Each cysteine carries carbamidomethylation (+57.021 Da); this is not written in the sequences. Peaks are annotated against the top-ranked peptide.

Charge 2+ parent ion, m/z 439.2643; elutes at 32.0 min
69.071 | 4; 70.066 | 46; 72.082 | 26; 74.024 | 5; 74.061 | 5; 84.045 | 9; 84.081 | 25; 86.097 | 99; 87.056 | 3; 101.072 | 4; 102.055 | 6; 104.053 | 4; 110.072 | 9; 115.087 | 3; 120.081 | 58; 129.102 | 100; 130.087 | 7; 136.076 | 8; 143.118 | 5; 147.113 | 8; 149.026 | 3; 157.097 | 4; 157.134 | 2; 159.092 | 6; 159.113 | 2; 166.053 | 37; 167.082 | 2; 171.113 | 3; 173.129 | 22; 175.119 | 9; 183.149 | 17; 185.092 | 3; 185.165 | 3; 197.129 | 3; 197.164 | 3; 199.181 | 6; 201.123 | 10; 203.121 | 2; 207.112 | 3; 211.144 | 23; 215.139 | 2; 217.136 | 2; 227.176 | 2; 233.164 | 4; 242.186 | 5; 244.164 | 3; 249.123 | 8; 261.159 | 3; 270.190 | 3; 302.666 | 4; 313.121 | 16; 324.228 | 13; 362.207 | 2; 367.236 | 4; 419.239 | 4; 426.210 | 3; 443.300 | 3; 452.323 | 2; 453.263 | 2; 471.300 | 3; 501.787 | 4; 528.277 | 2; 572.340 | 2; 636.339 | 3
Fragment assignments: no assignments
Best match: not identified
Precursor neutral mass: 876.514 Da

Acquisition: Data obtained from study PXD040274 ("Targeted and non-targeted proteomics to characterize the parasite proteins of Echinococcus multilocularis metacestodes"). Sample species: Echinococcus multilocularis. Conditions of this sample: material: metacestode vesicle tissue; method: nanoLC C18, Q Exactive, data-dependent label-free. The protein sample was treated with trypsin for digestion. The data were collected using HCD fragmentation.